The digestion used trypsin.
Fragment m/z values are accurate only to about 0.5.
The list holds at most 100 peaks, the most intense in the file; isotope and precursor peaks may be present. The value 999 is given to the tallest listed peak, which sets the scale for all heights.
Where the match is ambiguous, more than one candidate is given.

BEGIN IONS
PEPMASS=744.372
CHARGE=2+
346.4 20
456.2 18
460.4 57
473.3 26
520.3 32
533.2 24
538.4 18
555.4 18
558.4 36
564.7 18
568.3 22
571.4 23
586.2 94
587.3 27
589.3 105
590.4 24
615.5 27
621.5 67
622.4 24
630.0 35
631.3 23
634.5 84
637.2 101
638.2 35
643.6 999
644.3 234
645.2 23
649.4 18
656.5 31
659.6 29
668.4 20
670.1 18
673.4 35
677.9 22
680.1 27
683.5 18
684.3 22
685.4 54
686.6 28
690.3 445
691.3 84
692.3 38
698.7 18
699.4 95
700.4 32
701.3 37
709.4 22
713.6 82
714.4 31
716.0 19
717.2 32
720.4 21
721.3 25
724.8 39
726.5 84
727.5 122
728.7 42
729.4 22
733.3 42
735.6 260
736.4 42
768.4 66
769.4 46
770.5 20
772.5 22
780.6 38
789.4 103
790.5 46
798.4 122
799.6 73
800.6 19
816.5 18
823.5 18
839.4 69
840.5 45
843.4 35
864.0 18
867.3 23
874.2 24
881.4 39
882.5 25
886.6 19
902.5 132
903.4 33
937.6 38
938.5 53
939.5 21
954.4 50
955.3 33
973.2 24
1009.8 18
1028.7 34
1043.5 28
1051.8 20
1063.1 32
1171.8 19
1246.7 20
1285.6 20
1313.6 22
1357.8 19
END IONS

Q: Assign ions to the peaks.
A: y4 = 460.4; y5 +E = 589.3; y6 +T = 690.3; y7 +V = 789.4; y8 +L = 902.5; b4 = 473.3; b5 +I = 586.2; b6 +L = 699.4; b7 +V = 798.4; b9 +TE = 1028.7; b12 +NGN = 1313.6; y6-NH3 = 673.4; b5-H2O = 568.3; b8-H2O = 881.4; a5 = 558.4; a12 = 1285.6; prec-H2O^2 = 735.6; b5 isotope = 587.3; y5 isotope = 590.4; y6 isotope = 691.3; b6 isotope = 700.4; y7 isotope = 790.5; b7 isotope = 799.6; b8-H2O isotope = 882.5; y8 isotope = 903.4

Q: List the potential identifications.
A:
* IEDDILVTENGNR (prob. 99%)

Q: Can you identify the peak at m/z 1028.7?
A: The ion b9 gives the peak at m/z 1028.7; it corresponds to the first 9 residues (IEDDILVTE), charge 1+.